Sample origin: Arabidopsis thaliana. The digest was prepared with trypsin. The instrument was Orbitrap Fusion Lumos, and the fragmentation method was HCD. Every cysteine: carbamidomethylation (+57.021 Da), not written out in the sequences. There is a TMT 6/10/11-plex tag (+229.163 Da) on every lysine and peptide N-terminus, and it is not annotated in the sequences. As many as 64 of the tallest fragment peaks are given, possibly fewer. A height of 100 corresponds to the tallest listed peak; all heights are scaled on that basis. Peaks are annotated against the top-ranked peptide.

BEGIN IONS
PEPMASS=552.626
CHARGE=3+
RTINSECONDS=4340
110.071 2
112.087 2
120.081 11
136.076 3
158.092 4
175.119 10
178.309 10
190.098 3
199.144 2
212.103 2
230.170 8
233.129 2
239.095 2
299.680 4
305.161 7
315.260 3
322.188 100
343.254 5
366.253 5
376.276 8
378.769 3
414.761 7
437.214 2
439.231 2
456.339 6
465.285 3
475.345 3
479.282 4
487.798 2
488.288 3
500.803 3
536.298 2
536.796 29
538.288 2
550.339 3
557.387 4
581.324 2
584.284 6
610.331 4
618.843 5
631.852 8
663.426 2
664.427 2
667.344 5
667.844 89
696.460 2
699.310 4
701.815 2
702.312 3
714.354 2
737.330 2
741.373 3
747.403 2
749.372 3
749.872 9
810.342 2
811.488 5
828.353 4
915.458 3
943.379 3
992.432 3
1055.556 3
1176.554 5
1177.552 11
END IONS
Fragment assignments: imm(R-17) 112.087; imm(F) 120.081; y1-17 158.092; y1 175.119; tag ion 230.170; y2-17 305.161; a1 315.260; y2 322.188; b1 343.254; b5^2 414.761; y3 437.214; b2 456.339; b6^2 479.282; b7^2 536.796; b3 557.387; y4 584.284; b8^2 610.331; b9^2 667.844; b4-17 696.460; y5 699.310; b10^2 741.373; y6-18 810.342; b5-17 811.488; y6 828.353; y7 943.379; b7-17 1055.556
Peptide candidates:
  ILTRDEDFDFR (99%)
Molecular formula: C71[13C]4H115N18[15N]O23
Calculated monoisotopic mass: 1654.8518 Da
Share of listed intensity explained: 71%
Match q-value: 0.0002